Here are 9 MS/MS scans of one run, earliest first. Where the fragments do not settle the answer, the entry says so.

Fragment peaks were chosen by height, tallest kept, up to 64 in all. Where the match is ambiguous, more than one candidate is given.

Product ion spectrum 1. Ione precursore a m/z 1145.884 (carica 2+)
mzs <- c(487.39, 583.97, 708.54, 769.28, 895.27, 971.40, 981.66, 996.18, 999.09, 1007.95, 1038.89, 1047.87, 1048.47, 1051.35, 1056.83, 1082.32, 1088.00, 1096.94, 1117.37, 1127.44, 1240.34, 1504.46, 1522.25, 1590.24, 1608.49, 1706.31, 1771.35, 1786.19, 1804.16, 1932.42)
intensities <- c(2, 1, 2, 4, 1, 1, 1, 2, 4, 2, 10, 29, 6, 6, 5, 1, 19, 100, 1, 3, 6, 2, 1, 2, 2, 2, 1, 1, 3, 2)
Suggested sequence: RS[Phospho]GRQES[Phospho]DEDSDS[Phospho]DQPSR
Estimated confidence: 0.35
Runners-up: RSGRQES[Phospho]DEDS[Phospho]DS[Phospho]DQPSR (confidence 0.20); RS[Phospho]GRQESDEDS[Phospho]DS[Phospho]DQPSR (confidence 0.10); RS[Phospho]GRQES[Phospho]DEDS[Phospho]DSDQPSR (confidence 0.10); another sequence or form (confidence 0.25)
The fragments leave the site open.
Precursor neutral mass: 2289.753 Da
Peak annotations, taking the likeliest candidate:
  1096.94 p-H3PO4^2
  1048.47 a8
  769.28 y6
  1804.16 b14
  1932.42 b15
  1608.49 y13-H2O
  1706.31 b14-H3PO4
  1117.37 y10-H3PO4

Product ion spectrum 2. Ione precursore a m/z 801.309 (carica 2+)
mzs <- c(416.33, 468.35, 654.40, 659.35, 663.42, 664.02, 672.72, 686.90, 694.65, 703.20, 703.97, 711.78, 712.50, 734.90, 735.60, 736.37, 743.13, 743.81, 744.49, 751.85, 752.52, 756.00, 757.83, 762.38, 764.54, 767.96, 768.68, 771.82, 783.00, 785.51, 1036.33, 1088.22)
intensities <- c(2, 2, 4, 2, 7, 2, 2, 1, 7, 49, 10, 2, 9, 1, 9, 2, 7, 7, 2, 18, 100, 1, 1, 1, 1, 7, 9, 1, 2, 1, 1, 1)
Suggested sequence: not identified
Precursor neutral mass: 1600.603 Da

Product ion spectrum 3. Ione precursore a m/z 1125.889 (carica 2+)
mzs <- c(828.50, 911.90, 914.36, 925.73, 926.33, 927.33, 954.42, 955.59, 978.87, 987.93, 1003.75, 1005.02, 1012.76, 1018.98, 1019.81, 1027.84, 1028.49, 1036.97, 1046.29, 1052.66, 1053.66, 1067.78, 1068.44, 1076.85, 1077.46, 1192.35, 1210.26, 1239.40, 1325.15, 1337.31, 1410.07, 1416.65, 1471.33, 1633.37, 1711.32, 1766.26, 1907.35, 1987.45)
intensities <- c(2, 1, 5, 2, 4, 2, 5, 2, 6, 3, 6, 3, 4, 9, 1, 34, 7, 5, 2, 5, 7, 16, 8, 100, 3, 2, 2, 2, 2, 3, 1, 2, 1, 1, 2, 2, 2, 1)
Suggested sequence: SGKNS[Phospho]QEDS[Phospho]EDS[Phospho]EEKDVK
Estimated confidence: 0.55
Runners-up: S[Phospho]GKNSQEDS[Phospho]EDS[Phospho]EEKDVK (confidence 0.25); another sequence or form (confidence 0.20)
The fragments leave the site open.
Precursor neutral mass: 2249.763 Da
Peak annotations, taking the likeliest candidate:
  1076.85 p-H3PO4^2
  954.42 b16-H3PO4^2
  914.36 y7
  926.33 b8
  1005.02 y16-H3PO4^2
  1337.31 b11
  1239.40 b11-H3PO4
  828.50 b8-H3PO4
  927.33 b8 13C
  1633.37 b13

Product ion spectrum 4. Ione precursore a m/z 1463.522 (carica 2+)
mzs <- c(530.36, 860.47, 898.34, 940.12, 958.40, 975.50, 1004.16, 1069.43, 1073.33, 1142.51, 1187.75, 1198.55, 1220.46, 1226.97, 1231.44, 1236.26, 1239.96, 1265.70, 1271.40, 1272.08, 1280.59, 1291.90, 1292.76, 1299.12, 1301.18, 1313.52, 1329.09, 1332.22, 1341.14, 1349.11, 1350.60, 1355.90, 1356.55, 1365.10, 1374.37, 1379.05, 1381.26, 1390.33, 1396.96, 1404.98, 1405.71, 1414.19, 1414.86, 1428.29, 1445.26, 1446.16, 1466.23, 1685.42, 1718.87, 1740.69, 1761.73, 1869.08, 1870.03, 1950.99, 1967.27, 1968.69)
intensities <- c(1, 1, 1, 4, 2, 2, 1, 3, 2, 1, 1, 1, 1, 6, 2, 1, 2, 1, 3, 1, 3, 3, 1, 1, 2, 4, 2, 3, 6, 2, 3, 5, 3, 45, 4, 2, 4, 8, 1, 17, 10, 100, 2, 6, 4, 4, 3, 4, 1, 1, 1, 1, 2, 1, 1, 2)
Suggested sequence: MHDGELEQEEDDEKS[Phospho]DS[Phospho]EDGDLDK as its M+1 isotope
Estimated confidence: 0.99
Runners-up: none
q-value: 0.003
Precursor neutral mass: 2925.029 Da (M+1 peak)
Peak annotations:
  1414.19 p-H3PO4^2
  1226.97 b21-H3PO4^2
  1428.29 b12
  1341.14 b23-H3PO4^2
  1685.42 b14
  1313.52 b11
  1332.22 b22^2
  1069.43 b9
  1271.40 y21^2

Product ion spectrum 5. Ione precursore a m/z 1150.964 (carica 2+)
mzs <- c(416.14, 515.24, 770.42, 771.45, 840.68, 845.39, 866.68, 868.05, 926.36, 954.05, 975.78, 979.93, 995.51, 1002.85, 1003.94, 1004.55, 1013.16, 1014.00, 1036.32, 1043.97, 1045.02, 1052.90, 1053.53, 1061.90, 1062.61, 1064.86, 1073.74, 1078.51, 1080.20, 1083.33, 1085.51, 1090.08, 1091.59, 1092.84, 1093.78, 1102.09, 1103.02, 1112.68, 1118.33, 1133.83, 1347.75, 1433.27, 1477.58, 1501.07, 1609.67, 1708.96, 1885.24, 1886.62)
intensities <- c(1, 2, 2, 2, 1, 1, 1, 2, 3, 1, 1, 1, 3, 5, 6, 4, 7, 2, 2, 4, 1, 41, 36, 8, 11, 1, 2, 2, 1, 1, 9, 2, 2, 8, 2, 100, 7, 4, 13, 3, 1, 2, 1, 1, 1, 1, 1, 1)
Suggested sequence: unassigned
Precursor neutral mass: 2299.913 Da

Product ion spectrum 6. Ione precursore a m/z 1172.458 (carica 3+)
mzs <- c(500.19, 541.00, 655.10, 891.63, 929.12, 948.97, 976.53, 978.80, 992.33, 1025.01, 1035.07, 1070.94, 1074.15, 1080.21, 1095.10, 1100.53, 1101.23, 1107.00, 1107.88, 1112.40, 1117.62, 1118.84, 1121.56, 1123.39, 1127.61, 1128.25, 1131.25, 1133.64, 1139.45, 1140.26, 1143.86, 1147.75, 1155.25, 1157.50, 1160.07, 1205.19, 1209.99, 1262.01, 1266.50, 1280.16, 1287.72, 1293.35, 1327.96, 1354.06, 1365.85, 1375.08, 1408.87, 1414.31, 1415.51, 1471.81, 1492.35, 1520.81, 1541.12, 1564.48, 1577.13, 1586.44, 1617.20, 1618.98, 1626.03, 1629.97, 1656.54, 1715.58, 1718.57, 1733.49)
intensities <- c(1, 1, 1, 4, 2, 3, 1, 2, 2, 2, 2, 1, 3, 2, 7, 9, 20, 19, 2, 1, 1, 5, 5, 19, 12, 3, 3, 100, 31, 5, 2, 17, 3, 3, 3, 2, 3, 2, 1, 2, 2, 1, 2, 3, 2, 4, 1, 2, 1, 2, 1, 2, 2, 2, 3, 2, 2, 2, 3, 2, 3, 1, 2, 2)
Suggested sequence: EGEAAGGDHETES[Phospho]T[Phospho]SDKETDIDDRYGDLDAR as its M+1 isotope
Estimated confidence: 0.30
Runners-up: EGEAAGGDHETES[Phospho]TS[Phospho]DKETDIDDRYGDLDAR as its M+1 isotope (confidence 0.15); EGEAAGGDHETEST[Phospho]S[Phospho]DKETDIDDRYGDLDAR as its M+1 isotope (confidence 0.15); EGEAAGGDHET[Phospho]ES[Phospho]TSDKETDIDDRYGDLDAR as its M+1 isotope (confidence 0.15); another sequence or form (confidence 0.25)
The fragments leave the site open.
Precursor neutral mass: 3514.352 Da (M+1 peak)
Peak annotations, taking the likeliest candidate:
  1139.45 p-H3PO4^3
  1123.39 y30-H2O^3
  1095.10 b20-H2O^2
  891.63 y15^2
  1157.50 y19-H2O^2
  1074.15 y18-H2O^2
  948.97 y16^2
  1586.44 b29-H3PO4^2
  992.33 y17^2
  1733.49 b16

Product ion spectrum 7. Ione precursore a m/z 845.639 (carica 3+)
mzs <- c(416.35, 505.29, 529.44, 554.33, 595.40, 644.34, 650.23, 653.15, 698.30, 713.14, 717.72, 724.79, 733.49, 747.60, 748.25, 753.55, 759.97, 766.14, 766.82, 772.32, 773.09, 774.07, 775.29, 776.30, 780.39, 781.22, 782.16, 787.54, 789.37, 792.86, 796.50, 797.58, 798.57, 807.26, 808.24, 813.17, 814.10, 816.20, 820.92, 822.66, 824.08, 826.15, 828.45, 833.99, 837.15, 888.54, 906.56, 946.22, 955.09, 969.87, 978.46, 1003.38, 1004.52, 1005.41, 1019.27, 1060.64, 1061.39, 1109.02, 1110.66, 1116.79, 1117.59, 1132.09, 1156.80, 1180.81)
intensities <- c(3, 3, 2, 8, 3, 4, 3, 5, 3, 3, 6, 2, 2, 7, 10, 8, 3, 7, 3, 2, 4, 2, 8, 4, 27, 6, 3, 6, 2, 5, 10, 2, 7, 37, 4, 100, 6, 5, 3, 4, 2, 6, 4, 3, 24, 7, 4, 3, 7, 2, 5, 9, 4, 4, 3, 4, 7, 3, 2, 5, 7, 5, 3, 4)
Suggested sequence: RRTS[Phospho]S[Phospho]DDES[Phospho]EEDEDDLLQR
Estimated confidence: 0.55
Runners-up: RRT[Phospho]SS[Phospho]DDES[Phospho]EEDEDDLLQR (confidence 0.20); RRT[Phospho]S[Phospho]SDDES[Phospho]EEDEDDLLQR (confidence 0.20)
The fragments leave the site open.
Precursor neutral mass: 2533.895 Da
Peak annotations, taking the likeliest candidate:
  813.17 p-H3PO4^3
  837.15 y13^2
  748.25 b5
  1003.38 y8
  775.29 b12-H3PO4^2
  888.54 y7
  1061.39 y16^2
  717.72 b11-H3PO4^2
  1132.09 b18-H3PO4^2
  653.15 b10-H3PO4^2
  644.34 y5
  1004.52 y8 13C
  416.35 y3
  505.29 b8-H3PO4^2
  650.23 b5-H3PO4
  529.44 y4

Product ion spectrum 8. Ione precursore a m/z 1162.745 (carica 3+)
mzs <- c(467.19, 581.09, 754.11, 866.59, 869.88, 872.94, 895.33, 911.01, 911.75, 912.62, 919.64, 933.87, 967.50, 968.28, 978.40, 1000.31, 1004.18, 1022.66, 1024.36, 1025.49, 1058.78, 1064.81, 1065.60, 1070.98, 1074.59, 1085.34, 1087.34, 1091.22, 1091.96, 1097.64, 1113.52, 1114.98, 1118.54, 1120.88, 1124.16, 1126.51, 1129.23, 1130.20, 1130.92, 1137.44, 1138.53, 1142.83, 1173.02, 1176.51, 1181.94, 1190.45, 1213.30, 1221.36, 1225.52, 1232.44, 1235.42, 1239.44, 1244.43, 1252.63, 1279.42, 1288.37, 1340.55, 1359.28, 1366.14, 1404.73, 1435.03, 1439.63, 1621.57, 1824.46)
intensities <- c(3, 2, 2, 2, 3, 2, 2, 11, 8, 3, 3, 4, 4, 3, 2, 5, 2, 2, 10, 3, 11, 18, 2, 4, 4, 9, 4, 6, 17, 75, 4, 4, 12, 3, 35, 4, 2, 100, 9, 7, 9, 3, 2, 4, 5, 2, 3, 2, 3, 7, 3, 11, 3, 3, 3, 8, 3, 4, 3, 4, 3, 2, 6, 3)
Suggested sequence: METHKEEDDEDS[Phospho]S[Phospho]TAS[Phospho]DSDLLSQDNYER
Estimated confidence: 0.35
Runners-up: METHKEEDDEDSS[Phospho]T[Phospho]AS[Phospho]DSDLLSQDNYER (confidence 0.10); METHKEEDDEDS[Phospho]ST[Phospho]AS[Phospho]DSDLLSQDNYER (confidence 0.10); METHKEEDDEDS[Phospho]S[Phospho]T[Phospho]ASDSDLLSQDNYER (confidence 0.10); another sequence or form (confidence 0.35)
The fragments leave the site open.
Precursor neutral mass: 3485.213 Da
Peak annotations, taking the likeliest candidate:
  1130.20 p-H3PO4^3
  1064.81 y17^2
  1239.44 b21-H3PO4^2
  1024.36 y8
  1288.37 b21^2
  1621.57 y13
  1000.31 b8
  1087.34 a9
  1359.28 b11
  1126.51 b19-H3PO4^2
  1244.43 b10
  1279.42 b21-H2O^2
  467.19 y3
  581.09 y4

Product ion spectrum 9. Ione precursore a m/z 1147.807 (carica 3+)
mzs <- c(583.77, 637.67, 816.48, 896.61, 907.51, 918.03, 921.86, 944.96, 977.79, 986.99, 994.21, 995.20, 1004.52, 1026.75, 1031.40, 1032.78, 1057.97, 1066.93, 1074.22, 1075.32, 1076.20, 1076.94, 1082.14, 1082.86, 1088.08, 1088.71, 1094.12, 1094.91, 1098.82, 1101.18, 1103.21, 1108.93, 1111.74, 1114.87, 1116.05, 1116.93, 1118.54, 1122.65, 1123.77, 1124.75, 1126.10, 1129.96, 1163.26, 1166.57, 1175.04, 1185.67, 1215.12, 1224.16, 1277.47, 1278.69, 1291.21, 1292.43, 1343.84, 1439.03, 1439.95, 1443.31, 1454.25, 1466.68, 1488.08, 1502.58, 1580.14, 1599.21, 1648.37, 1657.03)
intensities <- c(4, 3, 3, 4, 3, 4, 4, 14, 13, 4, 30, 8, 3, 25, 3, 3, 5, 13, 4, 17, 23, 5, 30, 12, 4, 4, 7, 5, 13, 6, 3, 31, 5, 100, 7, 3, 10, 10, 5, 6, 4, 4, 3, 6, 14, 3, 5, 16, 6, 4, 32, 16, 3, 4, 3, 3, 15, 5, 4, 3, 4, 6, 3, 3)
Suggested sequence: VRHPFAPTS[Phospho]TASS[Phospho]DNEEYPSLPDNSDSTMK as its M+1 isotope
Estimated confidence: 0.20
Runners-up: VRHPFAPTS[Phospho]TAS[Phospho]SDNEEYPSLPDNSDSTMK as its M+1 isotope (confidence 0.20); VRHPFAPT[Phospho]S[Phospho]TASSDNEEYPSLPDNSDSTMK as its M+1 isotope (confidence 0.15); VRHPFAPTS[Phospho]T[Phospho]ASSDNEEYPSLPDNSDSTMK as its M+1 isotope (confidence 0.10); another sequence or form (confidence 0.35)
The fragments leave the site open.
Precursor neutral mass: 3440.399 Da (M+1 peak)
Peak annotations, taking the likeliest candidate:
  1114.87 p-H3PO4^3
  1291.21 y12
  994.21 y9
  1026.75 b18-H3PO4^2
  1076.20 b10-H3PO4
  1075.32 b18^2
  1224.16 b21^2
  1454.25 y13
  1175.04 b21-H3PO4^2 or y21-H2O^2
  944.96 b17-H3PO4^2
  1098.82 b29^3 or y19^2
  1066.93 b18-NH3^2
  1118.54 b20-H3PO4^2
  995.20 y9 13C
  1439.03 b26-H3PO4^2
  1488.08 b26^2

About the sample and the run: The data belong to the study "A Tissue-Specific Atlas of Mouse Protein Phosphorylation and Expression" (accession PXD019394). Biological source: Mus musculus. Sample conditions: run type: fraction series; material: testis; extract: phosphopeptides, SCX-IMAC enrichment; fraction: 12. The protein sample was treated with trypsin for digestion. Which instrument and fragmentation? LTQ Orbitrap and CID. Fragments were measured at unit resolution, so match them within 0.5 m/z.